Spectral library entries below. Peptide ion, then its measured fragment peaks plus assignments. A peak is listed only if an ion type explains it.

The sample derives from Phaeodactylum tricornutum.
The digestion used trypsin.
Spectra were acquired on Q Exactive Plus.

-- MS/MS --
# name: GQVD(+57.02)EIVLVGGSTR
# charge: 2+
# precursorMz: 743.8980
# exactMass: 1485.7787
mz	relative abundance	Ion
158.092	11	a2
169.060	27	b2-NH3
175.118	30	y1
186.087	100	b2
213.159	6	int. IV
272.123	20	int. VD(+57.02)
285.155	17	b3
302.097	28	int. D(+57.02)E
401.166	22	int. VD(+57.02)E
415.181	15	int. D(+57.02)EI
420.222	13	y4
460.213	6	y5-NH3
477.240	74	y5
514.248	13	int. VD(+57.02)EI
576.308	38	y6
689.391	64	y7
788.458	76	y8
901.544	40	y9
1030.590	29	y10
1202.632	53	y11
1301.698	23	y12
Probability: 85%